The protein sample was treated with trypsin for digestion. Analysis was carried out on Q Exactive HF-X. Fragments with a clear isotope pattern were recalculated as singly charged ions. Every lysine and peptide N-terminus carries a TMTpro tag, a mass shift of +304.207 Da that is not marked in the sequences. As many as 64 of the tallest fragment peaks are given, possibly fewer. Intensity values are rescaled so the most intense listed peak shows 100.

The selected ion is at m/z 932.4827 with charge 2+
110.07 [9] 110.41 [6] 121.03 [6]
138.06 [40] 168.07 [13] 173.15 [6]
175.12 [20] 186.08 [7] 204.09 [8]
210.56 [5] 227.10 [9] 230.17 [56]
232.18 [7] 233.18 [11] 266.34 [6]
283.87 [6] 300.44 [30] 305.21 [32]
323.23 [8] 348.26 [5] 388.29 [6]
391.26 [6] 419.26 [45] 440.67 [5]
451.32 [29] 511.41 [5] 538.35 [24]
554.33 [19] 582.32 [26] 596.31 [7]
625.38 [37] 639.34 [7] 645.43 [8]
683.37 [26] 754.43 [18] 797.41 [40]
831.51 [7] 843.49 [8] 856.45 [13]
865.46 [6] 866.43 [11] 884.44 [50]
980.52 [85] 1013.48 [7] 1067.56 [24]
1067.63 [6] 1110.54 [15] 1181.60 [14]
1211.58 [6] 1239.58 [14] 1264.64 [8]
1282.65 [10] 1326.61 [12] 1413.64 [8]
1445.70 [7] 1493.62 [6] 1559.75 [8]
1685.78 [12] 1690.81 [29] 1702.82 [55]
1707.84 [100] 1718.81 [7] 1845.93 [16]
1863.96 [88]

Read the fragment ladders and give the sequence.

Precursor record: m/z 932.4827 | charge 2+ | neutral mass 1862.951 Da.

y series, C-terminal end first, starting from the mass of water plus a proton (19.018):
y1 451.32: +432.30 = K(+304.21)
y2 538.35: +87.03 = S
y3 625.38: +87.03 = S
y4 754.43: +129.05 = E
y6 980.52: +226.09 = a mass that would fit E + P
y7 1067.56: +87.04 = S
y8 1181.60: +114.04 = N
y9 1282.65: +101.05 = T
y10 1445.70: +163.05 = Y
Whole peptide (MH+) minus the last y ion: 418.26 = N with the terminal +304.21

b ladder, starting at 1.007 for a proton, read from the N-terminus:
b1 419.26: +418.25 = N with the terminal +304.21
b2 582.32: +163.06 = Y
b3 683.37: +101.05 = T
b4 797.41: +114.04 = N
b5 884.44: +87.03 = S
b7 1110.54: +226.10 = a mass that would fit E + P
b8 1239.58: +129.04 = E
b9 1326.61: +87.03 = S
b10 1413.64: +87.03 = S
Gap between the last b ion and the whole peptide (MH+, less water): 432.31 = K(+304.21)

Partial sequence: NYTNS{226.10}ESSK.

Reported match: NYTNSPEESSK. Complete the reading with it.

PE accounts for the 226.10 gap (calc. 226.095).
Total: 1862.951 Da calculated, 1862.951 Da from the precursor.

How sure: very strong
Fragment annotation: int(PE) (227.10); tag ion (305.21); a1 (391.26); b1 (419.26); y1 (451.32); y2 (538.35); a2 (554.33); b2 (582.32); y3 (625.38); b3 (683.37); y4 (754.43); b4 (797.41); a5 (856.45); y5-H2O (865.46); b5-H2O (866.43); b5 (884.44); y6 (980.52); y7 (1067.56); b7 (1110.54); y8 (1181.60); b8 (1239.58); y9-H2O (1264.64); y9 (1282.65); b9 (1326.61); b10 (1413.64); y10 (1445.70); prec (1863.96)